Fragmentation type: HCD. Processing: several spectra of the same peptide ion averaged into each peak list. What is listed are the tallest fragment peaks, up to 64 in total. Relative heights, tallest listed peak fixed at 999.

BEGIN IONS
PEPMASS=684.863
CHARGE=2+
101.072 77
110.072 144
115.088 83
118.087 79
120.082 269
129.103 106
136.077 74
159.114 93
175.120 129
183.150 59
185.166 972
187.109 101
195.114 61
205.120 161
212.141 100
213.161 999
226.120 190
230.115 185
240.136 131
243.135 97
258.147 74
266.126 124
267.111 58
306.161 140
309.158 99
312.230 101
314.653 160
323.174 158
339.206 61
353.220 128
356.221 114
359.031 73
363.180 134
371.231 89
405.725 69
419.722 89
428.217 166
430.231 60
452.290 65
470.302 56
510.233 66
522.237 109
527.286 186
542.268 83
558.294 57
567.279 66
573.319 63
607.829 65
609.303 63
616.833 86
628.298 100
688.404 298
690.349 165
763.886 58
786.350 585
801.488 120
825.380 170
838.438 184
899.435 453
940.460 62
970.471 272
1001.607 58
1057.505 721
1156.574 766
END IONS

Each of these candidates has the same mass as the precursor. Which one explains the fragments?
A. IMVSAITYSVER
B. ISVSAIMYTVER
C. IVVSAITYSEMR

C fits best. How many b and y ions match? 2 for A, 2 for B and 11 for C.

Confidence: very strong
Interpreted peaks: 213.161 b2; 185.166 a2; 1156.574 y10; 1057.505 y9; 786.350 y6; 899.435 y7; 970.471 y8; 306.161 y2; 240.136 int(VSA-H2O); 175.120 y1; 522.237 y4; 187.109 int(VS); 312.230 b3; 159.114 int(VS-CO); 371.231 int(VSAI); 258.147 int(VSA); 136.077 imm Y; 452.290 b5-H2O; 470.302 b5